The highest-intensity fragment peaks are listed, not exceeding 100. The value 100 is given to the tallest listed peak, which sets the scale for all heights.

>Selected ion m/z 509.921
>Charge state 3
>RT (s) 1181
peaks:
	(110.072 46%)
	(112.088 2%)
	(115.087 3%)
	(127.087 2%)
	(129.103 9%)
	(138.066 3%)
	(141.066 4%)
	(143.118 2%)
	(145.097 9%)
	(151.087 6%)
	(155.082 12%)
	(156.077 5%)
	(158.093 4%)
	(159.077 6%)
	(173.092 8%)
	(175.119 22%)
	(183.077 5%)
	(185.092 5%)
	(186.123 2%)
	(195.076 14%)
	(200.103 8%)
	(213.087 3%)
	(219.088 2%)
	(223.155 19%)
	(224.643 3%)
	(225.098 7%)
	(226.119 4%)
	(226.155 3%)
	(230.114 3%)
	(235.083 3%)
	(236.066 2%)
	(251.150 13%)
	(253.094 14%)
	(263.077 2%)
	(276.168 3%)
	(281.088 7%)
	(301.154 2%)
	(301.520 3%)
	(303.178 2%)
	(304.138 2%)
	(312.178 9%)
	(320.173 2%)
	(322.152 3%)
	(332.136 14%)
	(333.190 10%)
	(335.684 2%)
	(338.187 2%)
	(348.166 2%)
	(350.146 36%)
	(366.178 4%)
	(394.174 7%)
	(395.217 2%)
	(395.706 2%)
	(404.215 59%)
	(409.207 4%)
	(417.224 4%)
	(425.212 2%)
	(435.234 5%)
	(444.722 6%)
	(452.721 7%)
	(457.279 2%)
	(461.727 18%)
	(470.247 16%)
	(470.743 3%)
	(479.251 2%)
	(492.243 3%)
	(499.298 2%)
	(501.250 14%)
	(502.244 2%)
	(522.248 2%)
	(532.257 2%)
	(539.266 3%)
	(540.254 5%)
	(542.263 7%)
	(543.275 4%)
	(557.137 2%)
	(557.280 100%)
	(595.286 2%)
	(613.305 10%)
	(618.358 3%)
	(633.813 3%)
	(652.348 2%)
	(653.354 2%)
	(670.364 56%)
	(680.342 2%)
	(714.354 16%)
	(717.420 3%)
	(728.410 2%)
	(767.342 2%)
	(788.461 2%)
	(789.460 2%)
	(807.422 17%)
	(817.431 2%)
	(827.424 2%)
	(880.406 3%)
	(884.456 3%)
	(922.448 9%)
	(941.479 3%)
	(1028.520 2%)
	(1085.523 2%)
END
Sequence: ATAQAGSGGLTATEHR, probability 99%
Calculated monoisotopic mass: 1526.7437 Da | Explained intensity: 22% | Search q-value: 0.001 | Source protein: Insulinase family protein (OGH68_27895, A0ABY6ID21) | Residues: 5-20 | Measured neutral mass: 1526.741 Da
Peak annotations:
110.072,immonium H
112.088,immonium R-NH3
145.097,a2
155.082,b2-H2O
158.093,y1-NH3
173.092,b2
175.119,y1
226.119,b3-H2O
312.178,y2
425.212,b5-H2O
542.263,y4
543.275,y11++
595.286,y5-H2O
613.305,y5
633.813,y13-H2O++
714.354,y6
827.424,y7
884.456,y8
941.479,y9
1028.520,y10
1085.523,y11

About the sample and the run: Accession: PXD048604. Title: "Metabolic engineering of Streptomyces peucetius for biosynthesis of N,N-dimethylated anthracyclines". The analysed material came from Streptomyces peucetius subsp. caesius. Protease for the digest: trypsin. The spectra come from Q Exactive HF, and fragmentation was by HCD.